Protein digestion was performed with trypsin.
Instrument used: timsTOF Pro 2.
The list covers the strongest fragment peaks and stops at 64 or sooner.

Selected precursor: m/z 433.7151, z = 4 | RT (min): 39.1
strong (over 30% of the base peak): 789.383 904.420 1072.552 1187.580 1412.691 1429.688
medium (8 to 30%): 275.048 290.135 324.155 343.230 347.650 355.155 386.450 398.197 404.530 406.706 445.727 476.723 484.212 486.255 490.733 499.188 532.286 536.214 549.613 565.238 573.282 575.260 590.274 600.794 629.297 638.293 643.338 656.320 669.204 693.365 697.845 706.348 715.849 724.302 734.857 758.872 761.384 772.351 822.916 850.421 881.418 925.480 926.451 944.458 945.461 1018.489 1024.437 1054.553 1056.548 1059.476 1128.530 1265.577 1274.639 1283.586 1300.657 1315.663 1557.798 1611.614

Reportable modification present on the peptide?
No reportable modification.

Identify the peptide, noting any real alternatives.
SSKELDFLREENHK, probability 90%

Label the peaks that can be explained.
406.706 is y6(2+), 486.255 is internal KELD, 532.286 is internal DFLR, 638.293 is y5-H2O, 706.348 is y11-H2O(2+), 715.849 is b12-H2O(2+), 789.383 is b7-H2O, 822.916 is y13(2+), 925.480 is y7, 1054.553 is y8-H2O, 1072.552 is y8, 1187.580 is y9, 1300.657 is y10, 1412.691 is y11-NH3, 1429.688 is y11, 1557.798 is y12

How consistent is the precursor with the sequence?
The error is -15.8 ppm relative to the theoretical m/z of 433.7220.

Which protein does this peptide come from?
Periplakin (PPL, O60437), residues 1554 to 1567.

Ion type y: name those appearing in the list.
y6, y7, y8, y9, y10, y11, y12 and y13.

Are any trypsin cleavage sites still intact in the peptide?
Cleavage was missed after K3 and R9, for a total of 2.